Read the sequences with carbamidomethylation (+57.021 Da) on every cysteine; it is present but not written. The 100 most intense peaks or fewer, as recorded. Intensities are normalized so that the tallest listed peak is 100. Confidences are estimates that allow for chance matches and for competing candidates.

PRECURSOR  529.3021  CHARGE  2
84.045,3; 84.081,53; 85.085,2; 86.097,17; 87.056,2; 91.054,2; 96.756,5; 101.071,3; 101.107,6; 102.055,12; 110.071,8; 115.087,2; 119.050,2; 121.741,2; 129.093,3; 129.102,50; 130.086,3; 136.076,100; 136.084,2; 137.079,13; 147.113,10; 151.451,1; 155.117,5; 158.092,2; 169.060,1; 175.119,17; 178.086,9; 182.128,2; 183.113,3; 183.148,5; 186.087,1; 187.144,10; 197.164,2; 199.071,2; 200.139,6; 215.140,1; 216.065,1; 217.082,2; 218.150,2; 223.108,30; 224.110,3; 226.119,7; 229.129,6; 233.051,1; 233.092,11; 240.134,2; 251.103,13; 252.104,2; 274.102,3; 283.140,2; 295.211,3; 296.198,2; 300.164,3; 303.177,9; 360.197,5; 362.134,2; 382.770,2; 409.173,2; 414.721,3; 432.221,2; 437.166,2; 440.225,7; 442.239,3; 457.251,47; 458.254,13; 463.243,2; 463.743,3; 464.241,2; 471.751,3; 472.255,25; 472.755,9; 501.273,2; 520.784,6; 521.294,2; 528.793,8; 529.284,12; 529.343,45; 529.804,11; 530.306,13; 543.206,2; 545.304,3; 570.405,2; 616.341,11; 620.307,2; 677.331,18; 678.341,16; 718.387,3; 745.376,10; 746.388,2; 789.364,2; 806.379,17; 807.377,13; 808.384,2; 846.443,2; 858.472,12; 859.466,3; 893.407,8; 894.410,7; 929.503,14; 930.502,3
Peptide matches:
- KALEAIEQR - 99%
Modified residues: none | Chemical formula: C45H80N14O15 | Monoisotopic mass: 1056.5928 Da | Error: -2.9 ppm | Intensity explained: 23% | Bond coverage: 7 of 8 | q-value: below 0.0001 | Source protein: Syntaxin 1.4 (TRIADDRAFT_66402, B3RZQ2) | Observed mass: 1056.590 Da
Ions assigned: imm E-H2O 84.045 | imm K-NH3 84.081 | imm K-NH3 iso1 85.085 | imm L/I 86.097 | imm Q 101.071 | a1 101.107 | imm E 102.055 | y1-NH3 158.092 | y1 175.119 | b2-H2O 182.128 | b2-NH3 183.113 | b2 200.139 | b3-H2O 295.211 | b3-NH3 296.198 | y5-NH3 2+ 300.164 | y2 303.177 | y3 432.221 | precursor-NH3 2+ 520.784 | y4 545.304 | y5 616.341 | y7 858.472 | y8 929.503 | y8 iso1 930.502
Likely co-fragmented peptide: YSEGYPGQR/2 at m/z 528.74, with b2 251.103 | y3 360.197 | b4 437.166 | y4 457.251 | y6 677.331 | y7 806.379 | y8 893.407

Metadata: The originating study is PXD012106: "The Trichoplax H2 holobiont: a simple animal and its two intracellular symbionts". Sample from Trichoplax sp. H2. Conditions of this sample: material: whole animals. Protein digestion was performed with trypsin. Spectra were acquired by HCD fragmentation; the instrument was Q Exactive.